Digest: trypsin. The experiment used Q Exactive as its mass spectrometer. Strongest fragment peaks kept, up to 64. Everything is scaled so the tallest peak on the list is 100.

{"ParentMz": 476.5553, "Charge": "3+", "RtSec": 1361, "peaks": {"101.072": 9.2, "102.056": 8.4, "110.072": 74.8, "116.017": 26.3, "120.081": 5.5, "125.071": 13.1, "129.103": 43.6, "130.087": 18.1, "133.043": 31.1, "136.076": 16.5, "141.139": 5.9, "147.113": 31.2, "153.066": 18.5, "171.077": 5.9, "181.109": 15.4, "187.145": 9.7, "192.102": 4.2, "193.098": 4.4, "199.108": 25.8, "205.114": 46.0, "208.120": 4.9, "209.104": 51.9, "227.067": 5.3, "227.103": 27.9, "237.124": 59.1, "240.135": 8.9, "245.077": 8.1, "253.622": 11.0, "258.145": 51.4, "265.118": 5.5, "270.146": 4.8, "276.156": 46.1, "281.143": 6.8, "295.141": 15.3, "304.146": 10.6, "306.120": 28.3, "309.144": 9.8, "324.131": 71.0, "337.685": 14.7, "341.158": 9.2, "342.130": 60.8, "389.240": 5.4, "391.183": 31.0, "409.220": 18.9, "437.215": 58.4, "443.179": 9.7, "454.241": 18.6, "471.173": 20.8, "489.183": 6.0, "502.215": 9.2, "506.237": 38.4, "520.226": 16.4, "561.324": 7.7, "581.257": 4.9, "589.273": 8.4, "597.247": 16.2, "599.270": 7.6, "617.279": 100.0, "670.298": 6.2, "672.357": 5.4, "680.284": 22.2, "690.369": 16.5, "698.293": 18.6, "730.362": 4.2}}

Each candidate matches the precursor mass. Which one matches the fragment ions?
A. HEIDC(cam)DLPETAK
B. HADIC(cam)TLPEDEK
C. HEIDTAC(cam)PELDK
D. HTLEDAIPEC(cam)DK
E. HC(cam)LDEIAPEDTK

Option B, HADIC(cam)TLPEDEK.

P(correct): 99%
Annotation: 617.279 y5; 110.072 immonium H; 324.131 b3; 342.130 int PED; 437.215 b4; 209.104 b2; 258.145 y2-H2O; 276.156 y2; 129.103 y1-H2O; 147.113 y1; 133.043 immonium C(cam); 391.183 y3; 306.120 b3-H2O; 227.103 int PE; 199.108 int PE-CO; 680.284 b6-H2O; 471.173 int PEDE; 409.220 a4; 698.293 b6; 130.087 y1-NH3; 520.226 y4; 597.247 b5; 181.109 a2; 309.144 y5++; 502.215 y4-H2O; 102.056 immonium E; 245.077 int ED; 599.270 y5-H2O; 670.298 a6; 227.067 int ED-H2O; 730.362 y6